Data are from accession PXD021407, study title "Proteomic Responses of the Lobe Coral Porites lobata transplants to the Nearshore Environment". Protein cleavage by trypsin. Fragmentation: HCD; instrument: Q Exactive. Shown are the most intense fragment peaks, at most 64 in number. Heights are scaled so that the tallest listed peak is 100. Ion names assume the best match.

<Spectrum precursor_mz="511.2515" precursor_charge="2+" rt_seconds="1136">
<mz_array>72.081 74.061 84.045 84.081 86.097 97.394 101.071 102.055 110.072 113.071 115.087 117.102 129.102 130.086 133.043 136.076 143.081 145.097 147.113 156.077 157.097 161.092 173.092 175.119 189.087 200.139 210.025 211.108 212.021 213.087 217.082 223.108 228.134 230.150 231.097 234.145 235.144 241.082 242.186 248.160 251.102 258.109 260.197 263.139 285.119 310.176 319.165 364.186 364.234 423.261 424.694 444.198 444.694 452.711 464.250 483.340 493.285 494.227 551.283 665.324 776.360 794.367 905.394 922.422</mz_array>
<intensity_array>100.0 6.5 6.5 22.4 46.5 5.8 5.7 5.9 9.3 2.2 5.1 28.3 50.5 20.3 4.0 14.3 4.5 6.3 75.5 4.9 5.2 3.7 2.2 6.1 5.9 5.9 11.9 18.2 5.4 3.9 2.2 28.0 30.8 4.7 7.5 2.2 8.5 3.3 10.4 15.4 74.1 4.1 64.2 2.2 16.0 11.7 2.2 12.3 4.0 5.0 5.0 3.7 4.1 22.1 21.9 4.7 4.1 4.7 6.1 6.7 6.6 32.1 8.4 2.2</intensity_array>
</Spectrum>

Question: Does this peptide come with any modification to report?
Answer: None.

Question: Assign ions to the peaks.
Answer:
  147.113 y1 +K
  310.176 y2 +Y
  464.250 y4 +PG
  551.283 y5 +S
  665.324 y6 +N
  794.367 y7 +E
  922.422 y8 +Q
  228.134 b2 +VQ
  129.102 y1-18
  130.086 y1-17
  776.360 y7-18
  905.394 y8-17
  452.711 y8-18^2
  211.108 b2-17
  200.139 a2
  258.109 int. QE
  72.081 imm(V)
  84.045 imm(E-18)
  84.081 imm(K-17)
  101.071 imm(Q)
  102.055 imm(E)
  136.076 imm(Y)

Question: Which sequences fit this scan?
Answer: VQENSPGYK [0.99]

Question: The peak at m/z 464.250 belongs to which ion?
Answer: The ion observed at m/z 464.250 is y4. It represents the last 4 residues (PGYK), charge 1+.